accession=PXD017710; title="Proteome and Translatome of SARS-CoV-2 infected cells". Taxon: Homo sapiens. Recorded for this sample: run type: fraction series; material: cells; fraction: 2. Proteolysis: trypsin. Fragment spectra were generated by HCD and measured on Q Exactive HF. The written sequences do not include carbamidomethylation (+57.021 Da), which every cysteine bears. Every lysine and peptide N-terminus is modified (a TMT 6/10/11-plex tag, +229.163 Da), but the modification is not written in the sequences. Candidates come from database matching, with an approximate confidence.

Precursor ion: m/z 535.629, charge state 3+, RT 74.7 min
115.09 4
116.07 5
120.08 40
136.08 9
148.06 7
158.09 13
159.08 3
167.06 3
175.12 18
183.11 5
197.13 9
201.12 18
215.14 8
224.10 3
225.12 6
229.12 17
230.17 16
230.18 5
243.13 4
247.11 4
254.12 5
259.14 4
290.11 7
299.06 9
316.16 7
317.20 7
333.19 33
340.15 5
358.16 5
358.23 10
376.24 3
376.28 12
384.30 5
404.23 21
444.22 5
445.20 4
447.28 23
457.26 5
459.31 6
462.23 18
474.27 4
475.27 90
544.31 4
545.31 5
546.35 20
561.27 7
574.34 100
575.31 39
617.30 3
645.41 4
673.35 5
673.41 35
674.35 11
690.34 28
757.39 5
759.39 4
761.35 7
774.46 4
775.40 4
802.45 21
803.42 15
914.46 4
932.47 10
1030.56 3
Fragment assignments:
mz,ion
158.09,y1-17
159.08,int(SA)
175.12,y1
201.12,int(VE-28)
215.14,int(EL-28)
225.12,int(EL-18)
229.12,int(VE)
230.17,tag ion
243.13,int(EL)
259.14,y2-17
316.16,y3-17
317.20,b1
333.19,y3
340.15,int(ELD-18)
358.16,int(ELD)
376.24,a2
404.23,b2
444.22,y4-18
445.20,y4-17
447.28,a3
457.26,b3-18
462.23,y4
475.27,b3
546.35,a4
574.34,b4
575.31,y5
645.41,a5
673.41,b5
690.34,y6
774.46,a6
802.45,b6
803.42,y7
914.46,y8-18
932.47,y8
1030.56,b8
Best hit: SSAVVELDLEGTR
Chance of being right: 99%
Alternative assignments: none found
Calculated mass: 1603.8620 Da | Matched intensity: 75% | Cleavages seen: 11 of 12 | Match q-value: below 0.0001 | Protein match: La-related protein 7 (LARP7, Q4G0J3) | Precursor neutral mass: 1603.865 Da | Order not fixed by the main ion series: G11-T12